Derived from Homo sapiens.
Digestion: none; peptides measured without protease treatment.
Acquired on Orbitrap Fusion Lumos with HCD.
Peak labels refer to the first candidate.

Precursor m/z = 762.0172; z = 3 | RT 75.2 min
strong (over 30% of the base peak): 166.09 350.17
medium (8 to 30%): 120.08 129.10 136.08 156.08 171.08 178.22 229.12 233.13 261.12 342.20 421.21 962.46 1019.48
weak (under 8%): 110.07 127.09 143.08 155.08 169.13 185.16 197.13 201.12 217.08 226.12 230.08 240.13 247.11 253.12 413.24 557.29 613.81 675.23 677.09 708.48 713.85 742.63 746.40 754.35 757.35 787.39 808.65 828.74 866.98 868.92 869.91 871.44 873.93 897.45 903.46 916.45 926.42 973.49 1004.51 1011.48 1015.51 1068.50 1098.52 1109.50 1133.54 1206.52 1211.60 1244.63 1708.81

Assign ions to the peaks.
156.08 -> y1 | 897.45 -> y8 | 1011.48 -> y9 | 1098.52 -> y10 | 1211.60 -> y11 | 713.85 -> y13^2 | 787.39 -> y14^2 | 868.92 -> y15^2 | 926.42 -> y16^2 | 1019.48 -> y17^2 | 247.11 -> b2 | 110.07 -> H immonium | 120.08 -> F immonium | 136.08 -> Y immonium

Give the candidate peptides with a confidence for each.
VM(ox)WDYFSQLSNNAKEAVEH 99%

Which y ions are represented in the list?
y1, y8, y9, y10, y11, y13, y14, y15, y16 and y17.

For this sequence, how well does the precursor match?
The calculated value is m/z 762.0162, and the resulting error is +1.4 ppm.

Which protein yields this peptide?
Apolipoprotein A-IV (APOA4, P06727), residues 30 to 48.

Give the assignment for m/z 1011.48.
At m/z 1011.48: y9, corresponding to the last 9 residues (NNAKEAVEH), charge 1+.